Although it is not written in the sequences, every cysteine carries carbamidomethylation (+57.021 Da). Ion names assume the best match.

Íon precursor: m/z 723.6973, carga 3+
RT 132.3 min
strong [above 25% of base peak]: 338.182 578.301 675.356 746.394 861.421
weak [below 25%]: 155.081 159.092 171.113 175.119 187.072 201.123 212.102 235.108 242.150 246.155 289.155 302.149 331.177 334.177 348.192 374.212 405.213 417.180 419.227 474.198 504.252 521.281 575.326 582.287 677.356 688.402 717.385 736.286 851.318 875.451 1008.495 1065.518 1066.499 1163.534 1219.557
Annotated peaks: 175.119 [y1 +R] | 246.155 [y2 +A] | 374.212 [y3 +Q] | 521.281 [y4 +F] | 578.301 [y5 +G] | 675.356 [y6 +P] | 338.182 [y6^2] | 746.394 [y7 +A] | 861.421 [y8 +D] | 1008.495 [y9 +F] | 1065.518 [y10 +G] | 171.113 [b2 +VA] | 334.177 [b3 +Y] | 575.326 [b6 +LAG] | 688.402 [b7 +L] | 504.252 [y4-NH3] | 155.081 [internal GP] | 187.072 [internal DA] | 212.102 [internal GPG] | 235.108 [internal AY] | 242.150 [internal LAG] | 302.149 [internal PGF] | 348.192 [internal AYL] | 405.213 [internal YLAG] | 417.180 [internal FDGP] | 419.227 [internal AYLA]
Suggested sequence: VAYLAGLFDGPGFDAPGFQAR [98%]
Chemical formula: C102H145N25O28
Calculated monoisotopic mass: 2168.0691 Da
Mass error: +0.5 ppm
Bonds covered: 14 of 20
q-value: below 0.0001
From protein: DNA alkylation repair enzyme (SPO2691, Q5LQ05)
Location: 17-37
Species: Ruegeria pomeroyi

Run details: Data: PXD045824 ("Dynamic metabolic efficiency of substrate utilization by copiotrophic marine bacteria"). Species in the dataset: Alteromonas macleodii and Ruegeria pomeroyi DSS-3. Sample conditions: strain: DSS-3; material: cells; medium: acetate. Proteins were subjected to digestion with trypsin. Instrument used: Orbitrap Fusion.